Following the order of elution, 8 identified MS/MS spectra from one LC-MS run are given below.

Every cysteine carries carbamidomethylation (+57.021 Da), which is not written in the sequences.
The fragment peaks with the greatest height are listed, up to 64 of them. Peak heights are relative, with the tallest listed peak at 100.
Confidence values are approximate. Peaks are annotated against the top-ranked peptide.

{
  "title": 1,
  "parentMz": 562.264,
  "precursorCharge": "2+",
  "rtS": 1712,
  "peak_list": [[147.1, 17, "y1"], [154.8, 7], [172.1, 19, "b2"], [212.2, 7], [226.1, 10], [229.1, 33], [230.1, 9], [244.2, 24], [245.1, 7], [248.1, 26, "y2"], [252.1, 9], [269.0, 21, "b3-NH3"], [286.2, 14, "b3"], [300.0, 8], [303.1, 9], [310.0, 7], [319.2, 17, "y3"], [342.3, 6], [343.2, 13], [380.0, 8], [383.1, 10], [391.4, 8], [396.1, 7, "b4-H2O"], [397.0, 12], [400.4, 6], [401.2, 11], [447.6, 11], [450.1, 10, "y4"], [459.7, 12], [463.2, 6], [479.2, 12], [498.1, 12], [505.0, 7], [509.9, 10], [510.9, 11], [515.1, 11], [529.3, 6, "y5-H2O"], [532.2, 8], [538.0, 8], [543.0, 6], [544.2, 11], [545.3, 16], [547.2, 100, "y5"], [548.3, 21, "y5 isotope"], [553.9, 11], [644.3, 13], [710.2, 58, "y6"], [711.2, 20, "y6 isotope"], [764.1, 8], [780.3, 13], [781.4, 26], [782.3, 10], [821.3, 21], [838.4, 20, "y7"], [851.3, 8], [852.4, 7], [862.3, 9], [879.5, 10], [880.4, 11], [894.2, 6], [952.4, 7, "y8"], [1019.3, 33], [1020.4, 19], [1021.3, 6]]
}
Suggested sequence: NGNQYPMATK
Reliability: firm, 99%
Runners-up: none

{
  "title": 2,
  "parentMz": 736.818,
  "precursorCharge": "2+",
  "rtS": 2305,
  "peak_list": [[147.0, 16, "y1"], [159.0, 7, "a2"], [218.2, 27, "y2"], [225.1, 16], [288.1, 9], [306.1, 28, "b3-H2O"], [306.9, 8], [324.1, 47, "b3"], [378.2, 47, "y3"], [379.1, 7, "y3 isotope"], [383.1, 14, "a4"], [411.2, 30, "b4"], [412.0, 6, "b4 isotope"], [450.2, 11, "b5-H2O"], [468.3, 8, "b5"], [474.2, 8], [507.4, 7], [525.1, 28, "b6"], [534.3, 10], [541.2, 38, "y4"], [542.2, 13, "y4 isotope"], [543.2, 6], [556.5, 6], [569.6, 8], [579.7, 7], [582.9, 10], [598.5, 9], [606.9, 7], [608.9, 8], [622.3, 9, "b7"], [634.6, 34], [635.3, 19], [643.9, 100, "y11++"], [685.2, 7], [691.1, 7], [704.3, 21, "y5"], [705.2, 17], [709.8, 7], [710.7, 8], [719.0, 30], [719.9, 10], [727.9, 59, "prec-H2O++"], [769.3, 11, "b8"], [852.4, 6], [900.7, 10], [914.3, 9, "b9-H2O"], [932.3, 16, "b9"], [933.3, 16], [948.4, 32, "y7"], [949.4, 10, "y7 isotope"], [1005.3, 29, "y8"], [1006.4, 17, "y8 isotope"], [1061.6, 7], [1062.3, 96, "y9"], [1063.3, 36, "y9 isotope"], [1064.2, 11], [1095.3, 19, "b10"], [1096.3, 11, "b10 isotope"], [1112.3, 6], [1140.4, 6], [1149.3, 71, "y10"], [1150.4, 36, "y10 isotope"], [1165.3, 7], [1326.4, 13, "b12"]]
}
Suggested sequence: GEHSGGPFYYCAK
Reliability: firm, 99%
Runners-up: none

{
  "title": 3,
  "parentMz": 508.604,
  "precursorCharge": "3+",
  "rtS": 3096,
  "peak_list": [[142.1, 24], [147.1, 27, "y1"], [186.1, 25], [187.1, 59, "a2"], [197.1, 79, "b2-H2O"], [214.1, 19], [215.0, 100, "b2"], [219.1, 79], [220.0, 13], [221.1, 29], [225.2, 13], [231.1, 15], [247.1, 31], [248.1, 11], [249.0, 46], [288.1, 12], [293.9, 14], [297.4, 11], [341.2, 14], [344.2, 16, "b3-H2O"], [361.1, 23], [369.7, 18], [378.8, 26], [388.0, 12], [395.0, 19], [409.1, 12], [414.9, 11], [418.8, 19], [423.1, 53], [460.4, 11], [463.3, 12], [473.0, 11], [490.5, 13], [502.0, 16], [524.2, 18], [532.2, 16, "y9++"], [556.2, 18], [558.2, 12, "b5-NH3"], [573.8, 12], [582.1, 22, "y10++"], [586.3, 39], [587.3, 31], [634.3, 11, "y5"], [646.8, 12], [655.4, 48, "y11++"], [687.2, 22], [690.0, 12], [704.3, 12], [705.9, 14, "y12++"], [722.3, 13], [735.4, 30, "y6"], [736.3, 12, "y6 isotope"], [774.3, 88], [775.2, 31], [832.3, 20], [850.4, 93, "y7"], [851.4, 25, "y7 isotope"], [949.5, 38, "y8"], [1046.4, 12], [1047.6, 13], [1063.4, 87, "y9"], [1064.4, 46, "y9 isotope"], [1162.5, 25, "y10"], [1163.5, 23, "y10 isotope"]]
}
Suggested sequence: LTFVNVDTEETKK
Reliability: firm, 99%
Runners-up: none

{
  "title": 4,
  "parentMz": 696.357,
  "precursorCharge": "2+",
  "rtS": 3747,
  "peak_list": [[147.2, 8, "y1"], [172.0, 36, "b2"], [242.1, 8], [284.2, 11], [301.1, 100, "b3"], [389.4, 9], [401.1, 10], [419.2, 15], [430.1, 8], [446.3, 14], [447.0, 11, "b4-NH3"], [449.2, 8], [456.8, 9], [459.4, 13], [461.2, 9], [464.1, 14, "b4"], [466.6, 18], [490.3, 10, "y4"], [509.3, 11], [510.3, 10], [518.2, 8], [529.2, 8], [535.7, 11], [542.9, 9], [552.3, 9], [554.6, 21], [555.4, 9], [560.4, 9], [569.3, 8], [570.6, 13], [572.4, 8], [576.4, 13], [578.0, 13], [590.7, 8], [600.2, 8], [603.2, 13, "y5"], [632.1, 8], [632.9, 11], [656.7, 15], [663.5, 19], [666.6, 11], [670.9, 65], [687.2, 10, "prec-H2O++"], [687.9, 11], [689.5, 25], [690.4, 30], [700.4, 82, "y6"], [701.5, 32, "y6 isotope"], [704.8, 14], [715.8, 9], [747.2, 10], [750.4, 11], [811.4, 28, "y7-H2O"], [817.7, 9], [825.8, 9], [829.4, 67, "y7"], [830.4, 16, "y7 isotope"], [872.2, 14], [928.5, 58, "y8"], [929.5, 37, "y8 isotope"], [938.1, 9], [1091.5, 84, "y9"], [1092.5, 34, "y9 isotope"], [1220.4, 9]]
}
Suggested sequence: NGEYVEPLTLEK
Reliability: firm, 99%
Runners-up: none

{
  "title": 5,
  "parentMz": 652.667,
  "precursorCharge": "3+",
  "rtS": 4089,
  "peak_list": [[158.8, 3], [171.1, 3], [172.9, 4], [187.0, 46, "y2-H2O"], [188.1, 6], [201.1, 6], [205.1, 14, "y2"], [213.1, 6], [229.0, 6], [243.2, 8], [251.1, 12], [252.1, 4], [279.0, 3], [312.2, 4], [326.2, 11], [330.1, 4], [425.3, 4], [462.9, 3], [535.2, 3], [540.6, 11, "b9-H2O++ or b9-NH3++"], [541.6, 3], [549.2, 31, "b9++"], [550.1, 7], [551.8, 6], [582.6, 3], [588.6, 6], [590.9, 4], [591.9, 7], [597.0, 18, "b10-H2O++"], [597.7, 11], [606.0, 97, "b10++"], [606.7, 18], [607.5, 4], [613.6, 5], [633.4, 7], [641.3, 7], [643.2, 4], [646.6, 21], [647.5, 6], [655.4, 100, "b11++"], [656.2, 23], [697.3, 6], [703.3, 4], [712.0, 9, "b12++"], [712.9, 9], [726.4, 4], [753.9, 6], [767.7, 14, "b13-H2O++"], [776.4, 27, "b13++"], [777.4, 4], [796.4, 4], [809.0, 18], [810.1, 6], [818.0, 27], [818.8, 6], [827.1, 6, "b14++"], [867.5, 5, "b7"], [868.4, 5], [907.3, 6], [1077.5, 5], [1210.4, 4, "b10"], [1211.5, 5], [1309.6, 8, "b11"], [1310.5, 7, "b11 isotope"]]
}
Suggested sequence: QGHRQPYTELVIETVEG
Reliability: firm, 99%
Runners-up: none

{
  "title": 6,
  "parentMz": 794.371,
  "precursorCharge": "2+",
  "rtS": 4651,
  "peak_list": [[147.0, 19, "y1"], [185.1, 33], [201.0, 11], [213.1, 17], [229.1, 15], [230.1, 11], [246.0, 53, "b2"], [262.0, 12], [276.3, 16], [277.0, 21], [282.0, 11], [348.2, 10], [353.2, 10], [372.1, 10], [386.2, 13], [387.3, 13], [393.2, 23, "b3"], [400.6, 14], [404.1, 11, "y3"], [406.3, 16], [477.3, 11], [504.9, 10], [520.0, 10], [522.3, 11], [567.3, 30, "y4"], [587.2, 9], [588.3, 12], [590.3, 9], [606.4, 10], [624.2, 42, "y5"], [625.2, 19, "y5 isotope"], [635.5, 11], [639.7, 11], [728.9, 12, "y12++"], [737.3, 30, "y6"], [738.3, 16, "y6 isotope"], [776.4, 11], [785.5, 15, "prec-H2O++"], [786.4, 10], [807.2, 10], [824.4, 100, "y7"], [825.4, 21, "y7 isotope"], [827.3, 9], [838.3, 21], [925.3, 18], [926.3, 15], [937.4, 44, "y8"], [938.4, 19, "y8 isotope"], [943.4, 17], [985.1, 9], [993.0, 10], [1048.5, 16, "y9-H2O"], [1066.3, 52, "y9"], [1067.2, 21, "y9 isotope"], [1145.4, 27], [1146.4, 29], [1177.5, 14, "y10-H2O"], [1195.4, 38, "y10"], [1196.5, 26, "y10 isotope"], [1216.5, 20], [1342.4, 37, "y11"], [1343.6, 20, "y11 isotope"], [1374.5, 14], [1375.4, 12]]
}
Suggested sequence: MNFEELSLGYQEK
Reliability: firm, 99%
Runners-up: none

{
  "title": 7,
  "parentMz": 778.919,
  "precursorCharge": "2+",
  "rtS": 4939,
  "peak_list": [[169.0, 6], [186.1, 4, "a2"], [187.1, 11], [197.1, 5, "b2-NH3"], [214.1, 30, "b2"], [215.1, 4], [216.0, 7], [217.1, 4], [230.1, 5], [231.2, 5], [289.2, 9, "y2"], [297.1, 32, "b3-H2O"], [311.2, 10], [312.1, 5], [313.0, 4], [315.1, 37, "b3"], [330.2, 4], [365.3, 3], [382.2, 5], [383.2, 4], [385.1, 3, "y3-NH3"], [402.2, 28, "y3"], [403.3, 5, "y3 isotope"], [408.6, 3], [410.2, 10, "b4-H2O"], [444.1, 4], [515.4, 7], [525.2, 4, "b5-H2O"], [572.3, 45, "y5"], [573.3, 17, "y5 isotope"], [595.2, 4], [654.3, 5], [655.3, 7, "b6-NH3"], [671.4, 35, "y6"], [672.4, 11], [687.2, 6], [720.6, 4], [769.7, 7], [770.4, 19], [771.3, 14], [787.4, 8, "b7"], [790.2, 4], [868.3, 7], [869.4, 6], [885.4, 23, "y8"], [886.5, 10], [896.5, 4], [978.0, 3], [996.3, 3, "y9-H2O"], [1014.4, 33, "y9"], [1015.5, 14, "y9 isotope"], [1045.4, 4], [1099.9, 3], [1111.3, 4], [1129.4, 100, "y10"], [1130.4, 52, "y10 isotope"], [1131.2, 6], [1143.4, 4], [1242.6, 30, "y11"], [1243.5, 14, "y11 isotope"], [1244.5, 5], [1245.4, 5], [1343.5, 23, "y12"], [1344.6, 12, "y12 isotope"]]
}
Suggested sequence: VNTIDEDVVGILNR
Reliability: firm, 99%
Runners-up: none

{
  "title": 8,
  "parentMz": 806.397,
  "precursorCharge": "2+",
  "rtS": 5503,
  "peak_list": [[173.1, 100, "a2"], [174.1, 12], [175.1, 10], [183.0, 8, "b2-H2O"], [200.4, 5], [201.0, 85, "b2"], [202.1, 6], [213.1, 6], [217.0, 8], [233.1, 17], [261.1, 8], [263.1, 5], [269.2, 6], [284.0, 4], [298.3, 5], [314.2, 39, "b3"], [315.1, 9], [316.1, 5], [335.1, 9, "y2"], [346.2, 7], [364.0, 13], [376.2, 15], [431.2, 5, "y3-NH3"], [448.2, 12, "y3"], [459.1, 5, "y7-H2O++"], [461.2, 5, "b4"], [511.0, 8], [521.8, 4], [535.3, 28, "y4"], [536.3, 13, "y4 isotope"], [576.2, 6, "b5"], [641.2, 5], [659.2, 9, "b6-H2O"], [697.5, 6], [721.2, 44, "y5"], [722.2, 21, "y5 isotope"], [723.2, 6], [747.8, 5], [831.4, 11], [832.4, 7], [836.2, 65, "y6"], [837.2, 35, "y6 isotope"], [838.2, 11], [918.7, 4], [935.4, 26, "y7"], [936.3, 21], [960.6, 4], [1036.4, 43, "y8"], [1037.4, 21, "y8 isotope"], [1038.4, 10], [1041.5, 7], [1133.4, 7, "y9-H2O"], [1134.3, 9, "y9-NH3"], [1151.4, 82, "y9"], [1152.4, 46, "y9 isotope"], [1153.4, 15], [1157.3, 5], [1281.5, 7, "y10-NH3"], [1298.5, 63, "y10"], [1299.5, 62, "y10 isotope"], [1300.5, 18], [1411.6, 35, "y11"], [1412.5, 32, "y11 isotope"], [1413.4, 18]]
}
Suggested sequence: TVLFDTVDWSICR
Reliability: firm, 99%
Runners-up: none

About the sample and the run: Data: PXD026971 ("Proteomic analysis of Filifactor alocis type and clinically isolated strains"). Sample origin: Filifactor alocis. Experimental condition: material: cells; medium: fastidious anaerobe agar; time: 3 days; extract: tryptic digest (PreOmics iST). Enzymatic digestion was performed using trypsin. The peptide ions were fragmented by HCD; the mass spectrometer was Orbitrap Fusion. Fragment masses are of low resolution, good to about 0.5 m/z.